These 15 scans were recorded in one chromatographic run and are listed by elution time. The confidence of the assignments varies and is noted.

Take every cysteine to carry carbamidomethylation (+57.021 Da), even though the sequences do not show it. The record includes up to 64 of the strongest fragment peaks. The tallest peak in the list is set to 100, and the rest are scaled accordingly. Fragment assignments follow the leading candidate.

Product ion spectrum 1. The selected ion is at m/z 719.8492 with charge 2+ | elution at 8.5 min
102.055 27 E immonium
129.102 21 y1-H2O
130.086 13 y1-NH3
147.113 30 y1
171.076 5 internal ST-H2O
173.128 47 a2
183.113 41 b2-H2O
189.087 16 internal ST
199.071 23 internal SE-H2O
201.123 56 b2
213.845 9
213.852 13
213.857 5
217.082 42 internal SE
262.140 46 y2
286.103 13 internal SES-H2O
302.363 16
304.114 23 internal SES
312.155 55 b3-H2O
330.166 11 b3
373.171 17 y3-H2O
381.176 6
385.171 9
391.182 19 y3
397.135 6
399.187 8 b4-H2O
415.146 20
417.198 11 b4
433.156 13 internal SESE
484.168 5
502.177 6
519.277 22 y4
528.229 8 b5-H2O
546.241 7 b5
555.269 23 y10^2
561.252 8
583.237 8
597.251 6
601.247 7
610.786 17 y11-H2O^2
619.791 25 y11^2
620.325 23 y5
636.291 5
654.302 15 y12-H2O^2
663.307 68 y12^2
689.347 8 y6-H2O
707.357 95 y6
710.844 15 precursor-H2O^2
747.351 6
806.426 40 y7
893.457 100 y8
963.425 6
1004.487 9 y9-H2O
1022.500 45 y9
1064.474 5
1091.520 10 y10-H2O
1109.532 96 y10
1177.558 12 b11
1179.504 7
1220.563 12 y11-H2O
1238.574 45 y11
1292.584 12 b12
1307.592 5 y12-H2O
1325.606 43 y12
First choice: ISESESVSTKEDK
Match probability: 0.99
Not ruled out: none found
Modified residues: none; Monoisotopic mass: 1437.6835 Da

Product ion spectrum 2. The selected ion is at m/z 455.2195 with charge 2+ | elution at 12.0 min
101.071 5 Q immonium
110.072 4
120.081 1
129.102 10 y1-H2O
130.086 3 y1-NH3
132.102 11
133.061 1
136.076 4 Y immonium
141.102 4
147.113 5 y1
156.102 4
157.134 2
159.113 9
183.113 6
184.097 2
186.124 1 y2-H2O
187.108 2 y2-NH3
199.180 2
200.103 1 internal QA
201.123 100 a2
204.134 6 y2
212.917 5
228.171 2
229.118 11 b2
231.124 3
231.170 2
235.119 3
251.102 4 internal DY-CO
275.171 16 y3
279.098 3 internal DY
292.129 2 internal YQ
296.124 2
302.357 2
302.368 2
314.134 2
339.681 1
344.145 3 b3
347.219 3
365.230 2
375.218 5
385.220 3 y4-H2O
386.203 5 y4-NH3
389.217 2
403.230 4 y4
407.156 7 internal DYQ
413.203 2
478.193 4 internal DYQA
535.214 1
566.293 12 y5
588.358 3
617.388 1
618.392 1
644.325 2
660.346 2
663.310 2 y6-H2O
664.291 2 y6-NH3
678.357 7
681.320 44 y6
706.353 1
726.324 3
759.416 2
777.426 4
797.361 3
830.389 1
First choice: DIDYQAGK
Match probability: 0.95
Not ruled out: none found
Modified residues: none; Monoisotopic mass: 908.4240 Da

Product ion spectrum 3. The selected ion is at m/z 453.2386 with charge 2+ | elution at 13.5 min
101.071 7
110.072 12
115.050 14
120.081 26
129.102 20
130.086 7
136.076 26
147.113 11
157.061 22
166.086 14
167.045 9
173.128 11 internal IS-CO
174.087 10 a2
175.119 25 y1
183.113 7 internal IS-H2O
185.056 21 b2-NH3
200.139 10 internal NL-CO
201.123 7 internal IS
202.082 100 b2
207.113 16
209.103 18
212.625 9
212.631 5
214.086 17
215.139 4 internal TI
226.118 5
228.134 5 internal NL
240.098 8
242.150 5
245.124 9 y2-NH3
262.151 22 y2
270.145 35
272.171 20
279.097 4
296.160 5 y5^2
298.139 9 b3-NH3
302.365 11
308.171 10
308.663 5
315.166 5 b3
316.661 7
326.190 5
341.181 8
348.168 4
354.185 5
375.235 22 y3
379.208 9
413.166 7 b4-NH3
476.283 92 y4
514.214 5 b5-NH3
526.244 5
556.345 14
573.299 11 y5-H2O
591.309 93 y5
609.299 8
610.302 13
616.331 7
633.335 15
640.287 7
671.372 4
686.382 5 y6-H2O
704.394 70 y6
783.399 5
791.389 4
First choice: SNLDTISR
Match probability: 0.95
Not ruled out: none found
Modified residues: none; Monoisotopic mass: 904.4614 Da

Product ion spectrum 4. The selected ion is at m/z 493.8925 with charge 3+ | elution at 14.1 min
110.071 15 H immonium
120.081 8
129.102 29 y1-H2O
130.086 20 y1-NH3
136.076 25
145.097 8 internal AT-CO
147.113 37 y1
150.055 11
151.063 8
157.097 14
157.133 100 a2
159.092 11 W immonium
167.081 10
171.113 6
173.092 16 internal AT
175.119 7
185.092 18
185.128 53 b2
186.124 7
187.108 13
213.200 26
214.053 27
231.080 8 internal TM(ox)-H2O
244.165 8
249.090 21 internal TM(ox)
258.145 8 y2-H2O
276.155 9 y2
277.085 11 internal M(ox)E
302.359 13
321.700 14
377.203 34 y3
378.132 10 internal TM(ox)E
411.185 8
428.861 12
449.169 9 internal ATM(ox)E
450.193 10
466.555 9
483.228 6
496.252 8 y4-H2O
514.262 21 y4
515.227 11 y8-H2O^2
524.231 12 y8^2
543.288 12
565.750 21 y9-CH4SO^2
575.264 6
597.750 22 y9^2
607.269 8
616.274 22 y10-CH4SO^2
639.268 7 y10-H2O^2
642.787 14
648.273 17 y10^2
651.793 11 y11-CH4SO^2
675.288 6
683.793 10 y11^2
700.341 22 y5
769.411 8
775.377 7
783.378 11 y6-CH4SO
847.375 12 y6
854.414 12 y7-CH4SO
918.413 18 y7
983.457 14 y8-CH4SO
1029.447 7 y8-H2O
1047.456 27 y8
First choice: LATM(ox)EAM(ox)WHTEK
Match probability: 0.99
Not ruled out: none found
Modified residues: oxidation on M4 and oxidation on M7; Monoisotopic mass: 1478.6534 Da

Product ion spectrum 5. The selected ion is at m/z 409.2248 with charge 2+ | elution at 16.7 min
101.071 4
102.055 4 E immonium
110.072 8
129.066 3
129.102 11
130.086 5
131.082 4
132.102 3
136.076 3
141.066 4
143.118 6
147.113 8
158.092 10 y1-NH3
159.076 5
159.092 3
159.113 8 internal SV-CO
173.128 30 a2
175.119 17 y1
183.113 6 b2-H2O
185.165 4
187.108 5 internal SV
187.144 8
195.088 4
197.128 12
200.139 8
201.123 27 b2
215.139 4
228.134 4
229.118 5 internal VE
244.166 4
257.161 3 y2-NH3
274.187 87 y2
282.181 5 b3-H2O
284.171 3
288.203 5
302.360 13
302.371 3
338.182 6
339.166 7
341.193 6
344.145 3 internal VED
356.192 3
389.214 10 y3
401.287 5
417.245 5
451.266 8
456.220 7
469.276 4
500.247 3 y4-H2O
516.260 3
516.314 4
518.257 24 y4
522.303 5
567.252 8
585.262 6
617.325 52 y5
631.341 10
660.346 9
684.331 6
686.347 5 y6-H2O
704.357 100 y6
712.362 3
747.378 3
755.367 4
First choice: ISVEDVR
Match probability: 0.98
Not ruled out: none found
Modified residues: none; Monoisotopic mass: 816.4341 Da

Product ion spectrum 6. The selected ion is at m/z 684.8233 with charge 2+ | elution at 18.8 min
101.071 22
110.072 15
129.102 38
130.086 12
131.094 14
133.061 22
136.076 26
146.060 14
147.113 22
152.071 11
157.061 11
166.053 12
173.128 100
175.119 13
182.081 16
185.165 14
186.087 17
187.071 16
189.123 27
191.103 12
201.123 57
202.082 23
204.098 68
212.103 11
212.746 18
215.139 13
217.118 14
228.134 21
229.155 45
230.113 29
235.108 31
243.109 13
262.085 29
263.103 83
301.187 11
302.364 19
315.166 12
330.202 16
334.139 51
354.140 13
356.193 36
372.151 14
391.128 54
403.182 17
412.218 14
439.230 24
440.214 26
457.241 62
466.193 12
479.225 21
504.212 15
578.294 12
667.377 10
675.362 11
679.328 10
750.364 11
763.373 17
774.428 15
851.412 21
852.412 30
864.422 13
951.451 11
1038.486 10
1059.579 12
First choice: no confident match

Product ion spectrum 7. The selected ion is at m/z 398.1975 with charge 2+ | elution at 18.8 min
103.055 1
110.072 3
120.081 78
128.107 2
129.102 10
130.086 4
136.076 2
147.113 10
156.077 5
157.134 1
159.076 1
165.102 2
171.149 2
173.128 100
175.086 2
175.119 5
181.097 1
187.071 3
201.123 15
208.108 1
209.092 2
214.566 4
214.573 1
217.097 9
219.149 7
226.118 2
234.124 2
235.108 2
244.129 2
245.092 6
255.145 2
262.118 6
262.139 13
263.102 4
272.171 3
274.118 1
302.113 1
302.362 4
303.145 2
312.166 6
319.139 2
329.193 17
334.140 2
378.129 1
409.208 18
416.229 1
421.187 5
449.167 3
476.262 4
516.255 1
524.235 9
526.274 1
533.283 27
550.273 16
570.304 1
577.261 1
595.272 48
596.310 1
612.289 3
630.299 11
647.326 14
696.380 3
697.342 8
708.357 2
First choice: no reliable match
Some peaks fit a peptide that may have been co-isolated: FNGFGPR, charge 2, m/z 397.70; its peaks: y1 175.119, b2 262.118, y2 272.171, b3 319.139, y3 329.193, y4 476.262, y5 533.283, y6 647.326

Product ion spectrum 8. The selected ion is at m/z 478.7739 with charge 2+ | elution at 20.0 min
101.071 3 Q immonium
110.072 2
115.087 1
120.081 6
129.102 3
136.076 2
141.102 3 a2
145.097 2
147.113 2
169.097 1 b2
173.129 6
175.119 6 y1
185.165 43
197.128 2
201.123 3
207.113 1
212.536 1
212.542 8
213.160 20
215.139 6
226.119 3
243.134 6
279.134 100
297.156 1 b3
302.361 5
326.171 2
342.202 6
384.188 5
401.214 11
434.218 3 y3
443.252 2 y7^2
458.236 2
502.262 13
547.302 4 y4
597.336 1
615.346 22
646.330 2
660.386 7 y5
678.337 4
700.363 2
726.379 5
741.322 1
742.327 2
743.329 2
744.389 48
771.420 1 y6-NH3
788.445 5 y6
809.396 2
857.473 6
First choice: APQLIMQR
Match probability: 0.85
Not ruled out: none found
Modified residues: none; Monoisotopic mass: 955.5273 Da

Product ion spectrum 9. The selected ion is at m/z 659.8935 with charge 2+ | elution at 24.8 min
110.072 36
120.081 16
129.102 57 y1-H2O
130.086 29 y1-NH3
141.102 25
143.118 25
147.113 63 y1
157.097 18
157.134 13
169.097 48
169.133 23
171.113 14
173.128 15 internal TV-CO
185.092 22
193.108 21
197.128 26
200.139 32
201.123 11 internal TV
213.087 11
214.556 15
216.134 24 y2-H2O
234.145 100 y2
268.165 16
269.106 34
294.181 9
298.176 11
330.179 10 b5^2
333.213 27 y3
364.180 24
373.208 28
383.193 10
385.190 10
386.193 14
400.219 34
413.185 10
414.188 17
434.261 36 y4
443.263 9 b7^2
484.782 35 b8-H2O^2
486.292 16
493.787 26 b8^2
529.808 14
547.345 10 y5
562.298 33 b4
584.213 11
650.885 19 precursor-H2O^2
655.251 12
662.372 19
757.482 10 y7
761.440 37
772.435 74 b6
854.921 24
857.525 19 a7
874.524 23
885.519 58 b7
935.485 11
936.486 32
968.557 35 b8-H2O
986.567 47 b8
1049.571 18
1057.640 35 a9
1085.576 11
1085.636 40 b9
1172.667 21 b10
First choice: RYIEPLITVSK
Match probability: 0.95
Not ruled out: none found
Modified residues: none; Monoisotopic mass: 1317.7656 Da

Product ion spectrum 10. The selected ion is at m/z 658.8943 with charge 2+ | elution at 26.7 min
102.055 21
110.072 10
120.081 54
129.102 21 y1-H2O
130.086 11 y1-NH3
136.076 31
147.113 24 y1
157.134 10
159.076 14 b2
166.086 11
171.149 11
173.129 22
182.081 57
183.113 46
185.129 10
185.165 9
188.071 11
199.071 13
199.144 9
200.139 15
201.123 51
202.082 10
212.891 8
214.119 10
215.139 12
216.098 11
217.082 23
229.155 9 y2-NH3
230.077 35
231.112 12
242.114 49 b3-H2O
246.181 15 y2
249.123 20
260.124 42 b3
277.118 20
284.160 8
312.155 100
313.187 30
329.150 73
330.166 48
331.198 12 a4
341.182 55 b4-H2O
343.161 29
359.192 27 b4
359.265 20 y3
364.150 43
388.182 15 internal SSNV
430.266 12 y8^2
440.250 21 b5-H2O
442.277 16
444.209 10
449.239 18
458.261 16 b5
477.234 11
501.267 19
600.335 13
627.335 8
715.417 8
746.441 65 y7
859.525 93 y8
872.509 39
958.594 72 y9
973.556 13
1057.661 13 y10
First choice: TGTVVISSNVIVK
Match probability: 0.99
Not ruled out: none found
Modified residues: none; Monoisotopic mass: 1315.7711 Da

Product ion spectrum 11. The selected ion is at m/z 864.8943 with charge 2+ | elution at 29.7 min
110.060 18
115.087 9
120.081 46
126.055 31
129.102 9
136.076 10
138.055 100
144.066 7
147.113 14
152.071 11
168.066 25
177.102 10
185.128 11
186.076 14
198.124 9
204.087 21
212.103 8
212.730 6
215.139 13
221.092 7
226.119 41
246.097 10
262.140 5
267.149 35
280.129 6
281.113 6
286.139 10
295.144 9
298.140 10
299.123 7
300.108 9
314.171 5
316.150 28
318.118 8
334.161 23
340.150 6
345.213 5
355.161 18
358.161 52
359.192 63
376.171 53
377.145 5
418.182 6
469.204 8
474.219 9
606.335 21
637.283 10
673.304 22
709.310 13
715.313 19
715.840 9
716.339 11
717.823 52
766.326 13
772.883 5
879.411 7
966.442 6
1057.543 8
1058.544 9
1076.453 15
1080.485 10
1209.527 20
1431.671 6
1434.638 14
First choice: not identified

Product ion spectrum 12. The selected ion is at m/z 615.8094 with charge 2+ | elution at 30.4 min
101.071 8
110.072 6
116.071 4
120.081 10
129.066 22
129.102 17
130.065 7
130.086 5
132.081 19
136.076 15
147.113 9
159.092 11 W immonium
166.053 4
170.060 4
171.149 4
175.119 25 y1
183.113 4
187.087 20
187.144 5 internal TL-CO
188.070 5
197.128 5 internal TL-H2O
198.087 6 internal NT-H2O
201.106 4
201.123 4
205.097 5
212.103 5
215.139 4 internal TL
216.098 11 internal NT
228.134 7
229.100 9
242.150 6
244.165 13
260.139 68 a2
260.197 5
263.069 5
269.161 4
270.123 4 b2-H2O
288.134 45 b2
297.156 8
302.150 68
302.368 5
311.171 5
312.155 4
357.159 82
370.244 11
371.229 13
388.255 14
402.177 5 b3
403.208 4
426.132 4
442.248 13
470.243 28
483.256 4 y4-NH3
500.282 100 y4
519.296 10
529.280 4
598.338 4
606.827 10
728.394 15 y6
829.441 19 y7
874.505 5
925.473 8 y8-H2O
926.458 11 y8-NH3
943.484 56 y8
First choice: TWNTLDPIDR
Match probability: 0.90
Not ruled out: none found
Modified residues: none; Monoisotopic mass: 1229.6041 Da

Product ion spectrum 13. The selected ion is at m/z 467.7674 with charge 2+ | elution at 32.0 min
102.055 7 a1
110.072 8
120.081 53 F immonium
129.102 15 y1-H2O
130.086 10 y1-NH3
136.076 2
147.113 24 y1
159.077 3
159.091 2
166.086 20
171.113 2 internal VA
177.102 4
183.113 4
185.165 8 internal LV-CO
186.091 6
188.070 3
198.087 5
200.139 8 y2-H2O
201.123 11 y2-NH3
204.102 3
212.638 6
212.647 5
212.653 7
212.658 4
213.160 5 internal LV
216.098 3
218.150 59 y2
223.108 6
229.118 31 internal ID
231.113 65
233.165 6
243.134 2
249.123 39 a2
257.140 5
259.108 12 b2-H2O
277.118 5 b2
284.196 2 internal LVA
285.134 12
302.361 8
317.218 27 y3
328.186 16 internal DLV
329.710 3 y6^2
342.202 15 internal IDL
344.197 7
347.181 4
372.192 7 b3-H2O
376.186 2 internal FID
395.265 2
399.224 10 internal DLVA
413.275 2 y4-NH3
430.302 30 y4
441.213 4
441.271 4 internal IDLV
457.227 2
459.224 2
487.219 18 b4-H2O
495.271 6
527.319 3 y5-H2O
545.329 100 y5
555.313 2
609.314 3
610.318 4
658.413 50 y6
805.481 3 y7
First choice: EFIDLVAK
Match probability: 0.99
Not ruled out: none found
Modified residues: none; Monoisotopic mass: 933.5171 Da

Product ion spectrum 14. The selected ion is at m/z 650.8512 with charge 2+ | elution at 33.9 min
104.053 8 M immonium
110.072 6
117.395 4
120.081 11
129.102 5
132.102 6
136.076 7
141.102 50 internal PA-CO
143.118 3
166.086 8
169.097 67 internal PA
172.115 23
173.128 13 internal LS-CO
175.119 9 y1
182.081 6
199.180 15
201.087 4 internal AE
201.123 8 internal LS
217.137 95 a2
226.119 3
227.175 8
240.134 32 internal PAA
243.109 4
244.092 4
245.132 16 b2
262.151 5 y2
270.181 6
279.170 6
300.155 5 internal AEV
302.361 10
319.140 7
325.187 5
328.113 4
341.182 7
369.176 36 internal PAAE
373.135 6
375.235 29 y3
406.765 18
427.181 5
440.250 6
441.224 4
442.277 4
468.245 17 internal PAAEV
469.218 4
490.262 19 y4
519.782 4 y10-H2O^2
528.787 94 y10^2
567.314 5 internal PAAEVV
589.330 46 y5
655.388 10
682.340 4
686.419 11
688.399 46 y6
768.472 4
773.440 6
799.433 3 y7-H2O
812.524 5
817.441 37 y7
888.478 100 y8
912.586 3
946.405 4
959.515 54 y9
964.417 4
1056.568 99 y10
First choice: MIPAAEVVDLSR
Match probability: 0.99
Not ruled out: none found
Modified residues: none; Monoisotopic mass: 1299.6857 Da

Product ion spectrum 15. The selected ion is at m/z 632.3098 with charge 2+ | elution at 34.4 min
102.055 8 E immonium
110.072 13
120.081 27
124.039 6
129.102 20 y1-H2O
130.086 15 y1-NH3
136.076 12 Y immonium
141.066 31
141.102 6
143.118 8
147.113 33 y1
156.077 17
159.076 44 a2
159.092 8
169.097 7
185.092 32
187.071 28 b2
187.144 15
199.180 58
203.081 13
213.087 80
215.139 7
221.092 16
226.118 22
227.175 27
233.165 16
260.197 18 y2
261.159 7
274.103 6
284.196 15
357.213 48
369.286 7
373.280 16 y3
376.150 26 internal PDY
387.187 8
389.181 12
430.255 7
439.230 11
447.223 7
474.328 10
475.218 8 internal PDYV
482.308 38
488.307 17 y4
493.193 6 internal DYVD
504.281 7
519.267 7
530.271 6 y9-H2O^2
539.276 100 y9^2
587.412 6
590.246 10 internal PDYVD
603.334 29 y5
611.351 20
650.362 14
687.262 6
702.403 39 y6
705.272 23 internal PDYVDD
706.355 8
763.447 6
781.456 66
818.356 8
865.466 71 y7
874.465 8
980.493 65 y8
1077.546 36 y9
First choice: GEPDYVDDILK
Match probability: 0.99
Not ruled out: none found
Modified residues: none; Monoisotopic mass: 1262.6030 Da

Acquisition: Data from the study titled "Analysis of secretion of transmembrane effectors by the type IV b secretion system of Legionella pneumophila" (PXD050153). Origin (species): Legionella pneumophila. The digest was prepared with trypsin. The measurements used Q Exactive as the mass spectrometer and HCD for fragmentation.